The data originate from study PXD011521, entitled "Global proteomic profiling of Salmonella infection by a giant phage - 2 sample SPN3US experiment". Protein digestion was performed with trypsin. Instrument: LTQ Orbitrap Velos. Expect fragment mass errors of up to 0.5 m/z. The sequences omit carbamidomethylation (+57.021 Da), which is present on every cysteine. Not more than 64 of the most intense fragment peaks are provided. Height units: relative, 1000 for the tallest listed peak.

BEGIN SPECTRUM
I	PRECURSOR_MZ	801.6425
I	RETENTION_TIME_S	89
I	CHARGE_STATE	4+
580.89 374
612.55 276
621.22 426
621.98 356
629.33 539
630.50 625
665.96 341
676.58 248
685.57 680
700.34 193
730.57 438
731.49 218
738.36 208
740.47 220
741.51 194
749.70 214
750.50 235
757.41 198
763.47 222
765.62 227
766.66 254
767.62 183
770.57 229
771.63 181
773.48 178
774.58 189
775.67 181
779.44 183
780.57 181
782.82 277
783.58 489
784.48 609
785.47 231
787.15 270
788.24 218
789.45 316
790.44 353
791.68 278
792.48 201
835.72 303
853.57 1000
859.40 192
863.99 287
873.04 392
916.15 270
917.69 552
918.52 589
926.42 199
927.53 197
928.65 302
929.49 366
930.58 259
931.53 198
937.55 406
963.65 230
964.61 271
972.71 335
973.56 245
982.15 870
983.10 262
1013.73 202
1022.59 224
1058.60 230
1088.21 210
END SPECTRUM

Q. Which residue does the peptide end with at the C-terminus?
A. Residue: lysine (K).

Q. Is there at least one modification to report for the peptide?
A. The answer is no.

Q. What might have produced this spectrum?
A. RGELIGNDAYAVAEFVEKPDIDTAGDYFK (prob. 99%)

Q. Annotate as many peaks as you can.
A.
580.89 b11(2+)
629.33 y5
630.50 b12(2+)
665.96 b13(2+)
700.34 y6
730.57 b14(2+)
740.47 b7
835.72 b23(3+)
853.57 b16(2+)
873.04 y15(2+)
926.42 b9
937.55 y16(2+)
982.15 b18(2+)
1022.59 y18(2+)
1088.21 b20(2+)

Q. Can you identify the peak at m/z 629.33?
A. m/z 629.33 corresponds to y5, i.e. the last 5 residues (GDYFK), charge 1+.

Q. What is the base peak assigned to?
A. At m/z 853.57 the ion is b16(2+), which denotes the first 16 residues (RGELIGNDAYAVAEFV), charge 2+.

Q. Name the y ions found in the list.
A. y5, y6, y15, y16 and y18.